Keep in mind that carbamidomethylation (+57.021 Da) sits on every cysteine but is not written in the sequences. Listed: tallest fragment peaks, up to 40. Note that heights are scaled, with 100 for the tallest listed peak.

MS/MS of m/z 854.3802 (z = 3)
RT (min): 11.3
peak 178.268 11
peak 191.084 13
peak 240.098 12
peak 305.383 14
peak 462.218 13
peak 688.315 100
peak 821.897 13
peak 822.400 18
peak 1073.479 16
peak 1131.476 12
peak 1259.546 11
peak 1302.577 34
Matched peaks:
- y4, 462.218
- y6 +PE, 688.315
- y9 +EQQ, 1073.479
- y11 +TQ, 1302.577
- b10, 1131.476
- b11 +Q, 1259.546
- a2, 191.084
Best candidate: M(ox)AAEREGNQQQTQEQQPEGEEK 60%; alternatively something unlisted 40%
Neutral mass: 2560.119 Da

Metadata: Sample organism: Nasonia vitripennis. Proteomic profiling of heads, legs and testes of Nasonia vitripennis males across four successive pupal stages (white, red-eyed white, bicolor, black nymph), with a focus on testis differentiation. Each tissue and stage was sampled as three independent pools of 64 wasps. Digested with trypsin. Data were collected on Q Exactive HF.